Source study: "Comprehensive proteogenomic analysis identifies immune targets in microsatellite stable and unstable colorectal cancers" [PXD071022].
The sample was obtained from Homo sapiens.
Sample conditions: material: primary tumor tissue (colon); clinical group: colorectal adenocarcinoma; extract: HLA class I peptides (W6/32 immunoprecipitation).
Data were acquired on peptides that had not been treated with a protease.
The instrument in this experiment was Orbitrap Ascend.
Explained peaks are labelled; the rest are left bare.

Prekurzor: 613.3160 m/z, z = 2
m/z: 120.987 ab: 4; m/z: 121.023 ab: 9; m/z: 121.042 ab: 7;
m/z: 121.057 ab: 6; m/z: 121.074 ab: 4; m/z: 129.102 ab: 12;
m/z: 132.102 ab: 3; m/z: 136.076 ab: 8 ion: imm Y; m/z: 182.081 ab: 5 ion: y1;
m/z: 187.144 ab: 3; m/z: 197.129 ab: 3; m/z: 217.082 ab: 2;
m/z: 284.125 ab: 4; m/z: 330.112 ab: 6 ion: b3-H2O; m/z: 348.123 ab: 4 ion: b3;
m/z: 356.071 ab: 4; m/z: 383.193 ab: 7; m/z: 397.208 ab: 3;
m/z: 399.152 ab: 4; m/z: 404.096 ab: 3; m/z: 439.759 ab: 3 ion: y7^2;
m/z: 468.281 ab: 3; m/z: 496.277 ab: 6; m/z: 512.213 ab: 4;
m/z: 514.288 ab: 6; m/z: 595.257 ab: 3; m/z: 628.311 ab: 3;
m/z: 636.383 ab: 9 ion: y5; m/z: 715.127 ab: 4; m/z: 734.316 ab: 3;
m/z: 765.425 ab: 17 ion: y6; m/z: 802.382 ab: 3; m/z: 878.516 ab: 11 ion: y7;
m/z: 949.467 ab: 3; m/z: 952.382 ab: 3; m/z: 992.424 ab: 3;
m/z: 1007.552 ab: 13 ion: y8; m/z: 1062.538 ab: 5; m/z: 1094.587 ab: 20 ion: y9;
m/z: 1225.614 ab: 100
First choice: MSEIEAKVRY, 99%
Modifications: none
Bond coverage: 6 of 9
Protein match: Talin-1 (TLN1, Q9Y490)
Location: 289-298
Taxon: Homo sapiens
Residues the ladder does not order: A6-R9